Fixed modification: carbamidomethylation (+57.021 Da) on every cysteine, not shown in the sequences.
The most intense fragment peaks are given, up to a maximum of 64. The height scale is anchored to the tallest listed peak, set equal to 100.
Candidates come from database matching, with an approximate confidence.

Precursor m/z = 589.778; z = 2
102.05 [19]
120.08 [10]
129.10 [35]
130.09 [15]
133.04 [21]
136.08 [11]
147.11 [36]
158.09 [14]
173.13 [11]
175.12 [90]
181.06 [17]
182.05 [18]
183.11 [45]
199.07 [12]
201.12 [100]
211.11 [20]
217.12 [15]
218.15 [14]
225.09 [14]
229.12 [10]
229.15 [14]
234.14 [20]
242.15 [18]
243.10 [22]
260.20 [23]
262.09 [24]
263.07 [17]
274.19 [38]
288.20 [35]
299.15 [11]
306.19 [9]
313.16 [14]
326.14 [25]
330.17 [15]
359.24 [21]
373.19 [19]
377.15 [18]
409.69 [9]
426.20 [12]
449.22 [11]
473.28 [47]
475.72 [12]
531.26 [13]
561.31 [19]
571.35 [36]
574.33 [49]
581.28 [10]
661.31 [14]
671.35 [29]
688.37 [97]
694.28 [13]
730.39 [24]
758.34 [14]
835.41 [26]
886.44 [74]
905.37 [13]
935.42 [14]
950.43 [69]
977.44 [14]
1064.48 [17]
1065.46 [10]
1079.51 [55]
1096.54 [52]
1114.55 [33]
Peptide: EVDM[+15.9949]NTNALR, 0.99
Modified residues: oxidation on M4; Formula: C46H79N15O19S; Calculated mass: 1177.5397 Da; Share of listed intensity explained: 48%; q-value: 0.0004; Measured neutral mass: 1177.541 Da; Residues whose order the peaks leave open: E1-V2
Peak annotations: {"a1": 102.05, "y1-NH3": 158.09, "y1": 175.12, "a2": 201.12, "b2-H2O": 211.11, "b2": 229.12, "int M[+15.9949]N": 262.09, "int DM[+15.9949]": 263.07, "y2": 288.20, "b3-H2O": 326.14, "y3": 359.24, "y7-NH3^2": 409.69, "y4": 473.28, "y8^2": 475.72, "y5": 574.33, "y6-NH3": 671.35, "y6": 688.37, "y7": 835.41, "y8-CH4SO": 886.44, "y8": 950.43}

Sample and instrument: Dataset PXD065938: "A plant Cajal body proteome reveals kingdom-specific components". Source organism: Nicotiana benthamiana. Conditions of this sample: material: leaf nuclear fractions and isolated Cajal bodies; extract: fluorescence-activated sorted nuclei and particles, crosslink reversed; method: label-free, Orbitrap Exploris 480, top20 HCD; pooled peak list. Proteolysis was carried out with trypsin. Processing: isotope clusters collapsed and converted to charge 1; other peaks left as measured.